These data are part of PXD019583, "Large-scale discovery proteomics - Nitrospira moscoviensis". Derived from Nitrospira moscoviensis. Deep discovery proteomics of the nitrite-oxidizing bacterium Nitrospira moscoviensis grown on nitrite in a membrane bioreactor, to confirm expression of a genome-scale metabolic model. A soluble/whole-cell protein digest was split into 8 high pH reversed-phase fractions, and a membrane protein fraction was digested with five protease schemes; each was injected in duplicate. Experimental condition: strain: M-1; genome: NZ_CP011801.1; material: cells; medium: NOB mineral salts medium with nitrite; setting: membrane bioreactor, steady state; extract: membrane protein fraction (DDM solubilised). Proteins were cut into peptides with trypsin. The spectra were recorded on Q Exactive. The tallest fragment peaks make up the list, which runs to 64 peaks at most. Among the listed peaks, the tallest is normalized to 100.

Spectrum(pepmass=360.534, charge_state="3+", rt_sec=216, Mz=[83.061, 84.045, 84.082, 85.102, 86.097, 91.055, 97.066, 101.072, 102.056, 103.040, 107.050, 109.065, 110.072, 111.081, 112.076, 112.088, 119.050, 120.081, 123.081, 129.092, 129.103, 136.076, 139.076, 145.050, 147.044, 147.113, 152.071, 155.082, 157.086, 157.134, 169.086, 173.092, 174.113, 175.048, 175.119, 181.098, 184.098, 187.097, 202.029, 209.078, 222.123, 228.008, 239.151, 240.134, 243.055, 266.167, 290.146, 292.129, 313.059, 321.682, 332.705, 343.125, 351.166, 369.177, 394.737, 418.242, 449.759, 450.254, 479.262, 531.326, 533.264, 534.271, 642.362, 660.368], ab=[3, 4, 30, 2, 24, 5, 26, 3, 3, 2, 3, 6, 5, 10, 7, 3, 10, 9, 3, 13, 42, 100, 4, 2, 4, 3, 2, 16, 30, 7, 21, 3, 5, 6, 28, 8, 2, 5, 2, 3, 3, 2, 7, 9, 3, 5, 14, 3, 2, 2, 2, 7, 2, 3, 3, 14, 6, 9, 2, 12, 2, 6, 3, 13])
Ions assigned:
y1 175.12
y2 290.15
y3 418.24
y4 531.33
y4²⁺ 266.17
y5 660.37
y6²⁺ 394.74
b2 292.13
y5-H2O 642.36
y5-H2O²⁺ 321.68
y7-H2O²⁺ 449.76
y7-NH3²⁺ 450.25
E-H2O immonium 84.05
K-NH3 immonium 84.08
L/I immonium 86.10
Q immonium 101.07
E immonium 102.06
R-NH3 immonium 112.09
Y immonium 136.08
Proposed peptide: YQKELKDR [confident, 99%]
Mods: none
Formula: C47H78N14O15
Monoisotopic mass: 1078.5771 Da
Bonds covered: 6 of 7
Species: Nitrospira moscoviensis